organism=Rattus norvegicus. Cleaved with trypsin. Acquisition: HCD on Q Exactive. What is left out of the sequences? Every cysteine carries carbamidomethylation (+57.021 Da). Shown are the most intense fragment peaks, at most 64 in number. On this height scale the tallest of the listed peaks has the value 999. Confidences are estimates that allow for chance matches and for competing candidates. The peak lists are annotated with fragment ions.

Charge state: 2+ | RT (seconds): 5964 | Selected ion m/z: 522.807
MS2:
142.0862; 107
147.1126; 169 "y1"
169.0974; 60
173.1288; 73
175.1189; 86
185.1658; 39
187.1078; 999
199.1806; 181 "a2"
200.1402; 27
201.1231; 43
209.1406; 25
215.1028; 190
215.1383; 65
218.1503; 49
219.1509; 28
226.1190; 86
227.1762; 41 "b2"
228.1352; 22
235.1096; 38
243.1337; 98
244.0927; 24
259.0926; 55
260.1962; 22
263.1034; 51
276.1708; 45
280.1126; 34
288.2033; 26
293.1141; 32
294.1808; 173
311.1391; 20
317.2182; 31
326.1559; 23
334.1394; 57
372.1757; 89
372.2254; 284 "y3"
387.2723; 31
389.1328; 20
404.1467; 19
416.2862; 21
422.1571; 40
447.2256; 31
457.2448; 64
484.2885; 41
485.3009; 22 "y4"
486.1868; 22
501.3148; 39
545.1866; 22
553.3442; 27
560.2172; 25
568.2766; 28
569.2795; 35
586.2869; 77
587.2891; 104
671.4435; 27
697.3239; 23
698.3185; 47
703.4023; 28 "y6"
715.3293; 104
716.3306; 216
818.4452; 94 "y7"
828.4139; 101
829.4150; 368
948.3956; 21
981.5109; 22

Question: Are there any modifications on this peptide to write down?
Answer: No modification to report.

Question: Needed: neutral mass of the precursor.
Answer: The neutral mass is 1043.599 Da, from (m/z − 1.00728) × 2.

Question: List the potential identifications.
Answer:
1. IIDFAIPQK (0.95)

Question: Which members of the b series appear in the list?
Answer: b2.